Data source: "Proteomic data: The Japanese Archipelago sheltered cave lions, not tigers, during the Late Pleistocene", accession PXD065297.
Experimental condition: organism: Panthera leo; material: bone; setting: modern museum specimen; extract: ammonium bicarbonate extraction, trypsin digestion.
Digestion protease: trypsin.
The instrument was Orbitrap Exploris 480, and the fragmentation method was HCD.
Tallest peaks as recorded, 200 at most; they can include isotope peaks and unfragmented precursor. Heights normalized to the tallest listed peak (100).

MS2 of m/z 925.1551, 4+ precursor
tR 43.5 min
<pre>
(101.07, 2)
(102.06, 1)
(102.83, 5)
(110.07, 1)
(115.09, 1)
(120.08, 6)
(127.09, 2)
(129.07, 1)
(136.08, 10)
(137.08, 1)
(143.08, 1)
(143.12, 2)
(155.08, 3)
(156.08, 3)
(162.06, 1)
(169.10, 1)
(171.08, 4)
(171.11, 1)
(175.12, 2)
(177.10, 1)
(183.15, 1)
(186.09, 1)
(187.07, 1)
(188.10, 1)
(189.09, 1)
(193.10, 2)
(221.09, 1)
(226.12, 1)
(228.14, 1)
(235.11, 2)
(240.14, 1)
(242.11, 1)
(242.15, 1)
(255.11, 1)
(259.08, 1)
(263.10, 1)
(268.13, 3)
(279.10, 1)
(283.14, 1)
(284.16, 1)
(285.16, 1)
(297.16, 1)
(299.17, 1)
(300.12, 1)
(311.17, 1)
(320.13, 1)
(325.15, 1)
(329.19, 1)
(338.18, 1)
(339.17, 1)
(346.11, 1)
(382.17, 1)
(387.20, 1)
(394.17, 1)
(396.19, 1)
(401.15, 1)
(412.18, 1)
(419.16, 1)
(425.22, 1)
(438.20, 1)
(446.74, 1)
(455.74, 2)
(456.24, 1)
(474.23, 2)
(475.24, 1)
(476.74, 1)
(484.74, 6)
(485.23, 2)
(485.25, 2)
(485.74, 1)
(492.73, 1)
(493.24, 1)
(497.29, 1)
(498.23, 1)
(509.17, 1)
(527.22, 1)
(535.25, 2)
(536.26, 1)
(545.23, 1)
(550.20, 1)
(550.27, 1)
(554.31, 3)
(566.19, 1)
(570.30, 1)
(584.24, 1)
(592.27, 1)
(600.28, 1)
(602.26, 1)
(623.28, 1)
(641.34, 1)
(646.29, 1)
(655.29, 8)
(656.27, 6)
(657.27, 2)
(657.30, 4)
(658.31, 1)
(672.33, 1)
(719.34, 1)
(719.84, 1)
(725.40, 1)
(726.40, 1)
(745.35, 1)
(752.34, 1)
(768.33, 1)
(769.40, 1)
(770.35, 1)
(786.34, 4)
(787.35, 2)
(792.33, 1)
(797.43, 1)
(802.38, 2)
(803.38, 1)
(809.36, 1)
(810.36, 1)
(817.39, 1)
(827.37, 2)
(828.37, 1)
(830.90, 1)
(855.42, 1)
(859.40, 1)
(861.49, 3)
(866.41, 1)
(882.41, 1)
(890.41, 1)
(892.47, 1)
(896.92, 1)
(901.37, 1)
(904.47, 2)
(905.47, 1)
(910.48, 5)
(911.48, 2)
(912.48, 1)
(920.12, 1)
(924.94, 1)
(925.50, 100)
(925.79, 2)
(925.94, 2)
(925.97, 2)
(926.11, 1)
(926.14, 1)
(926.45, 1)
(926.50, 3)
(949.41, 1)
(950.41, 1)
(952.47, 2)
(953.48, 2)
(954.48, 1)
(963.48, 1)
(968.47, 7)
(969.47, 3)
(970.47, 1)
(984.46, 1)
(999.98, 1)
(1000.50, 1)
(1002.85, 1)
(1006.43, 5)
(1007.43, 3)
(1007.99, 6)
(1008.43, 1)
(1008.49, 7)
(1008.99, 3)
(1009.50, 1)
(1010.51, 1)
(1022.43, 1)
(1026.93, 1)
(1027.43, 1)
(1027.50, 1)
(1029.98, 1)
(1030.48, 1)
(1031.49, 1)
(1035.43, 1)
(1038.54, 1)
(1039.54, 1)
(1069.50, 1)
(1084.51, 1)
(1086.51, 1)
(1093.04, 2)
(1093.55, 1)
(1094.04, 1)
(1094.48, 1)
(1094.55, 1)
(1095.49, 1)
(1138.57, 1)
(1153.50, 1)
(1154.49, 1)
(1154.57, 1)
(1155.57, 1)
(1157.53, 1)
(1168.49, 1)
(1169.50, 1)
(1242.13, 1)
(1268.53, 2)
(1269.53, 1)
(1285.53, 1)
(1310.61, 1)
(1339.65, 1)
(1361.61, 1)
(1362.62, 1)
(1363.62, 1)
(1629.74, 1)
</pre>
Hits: {"GSQGSQGPAGPP(ox)GP(ox)PGP(ox)PGP(ox)P(ox)GPSGGGYDFGYEGDFYR": "10%", "GSQGSQGPAGP(ox)PGP(ox)PGPP(ox)GP(ox)P(ox)GPSGGGYDFGYEGDFYR": "10%", "GSQGSQGPAGP(ox)PGPP(ox)GP(ox)PGP(ox)P(ox)GPSGGGYDFGYEGDFYR": "10%", "something unlisted": "70%"}
Precursor neutral mass: 3696.591 Da
Assignments, assuming the first: imm. Y at 136.08, imm. F at 120.08, y8 at 1006.43, y6 at 786.34, y5 at 657.30, int. GPP(ox) at 268.13, y8 13C at 1007.43, y1 at 175.12, int. PP(ox)GP(ox)PG at 535.25, b10 at 827.37, y3 at 485.25, y10 at 1268.53, y6 13C at 787.35, imm. Q at 101.07, b9 at 770.35, y9 at 1153.50, int. GPA at 226.12, y10 13C at 1269.53, y7 at 949.41, int. GPP(ox)G at 325.15, b13 at 1094.48, b9-H2O at 752.34, b13 13C at 1095.49, b6-H2O at 527.22, int. PAGPP(ox)G at 493.24, y9 13C at 1154.49, b16 at 1361.61, b10-H2O at 809.36, int. P(ox)GP(ox)PG at 438.20, y2 at 338.18, int. GPS at 242.11, y7 13C at 950.41, b7-H2O at 584.24, int. AGPP(ox) at 339.17, b10 13C at 828.37, y4 at 600.28, b16 13C at 1362.62, imm. Y 13C at 137.08, int. PP(ox)GP(ox)PG 13C at 536.26, b7 at 602.26, y19-NH3²⁺ 13C at 1027.43, b6 at 545.23, y5 13C at 658.31, y19²⁺ at 1035.43, y8 13C2 at 1008.43, int. QGP at 283.14, b10-H2O 13C at 810.36, b16 13C2 at 1363.62, int. DFG at 320.13, b3-H2O at 255.11, imm. E at 102.06, y6-H2O at 768.33, y19-NH3²⁺ at 1026.93, int. P(ox)GPSG at 412.18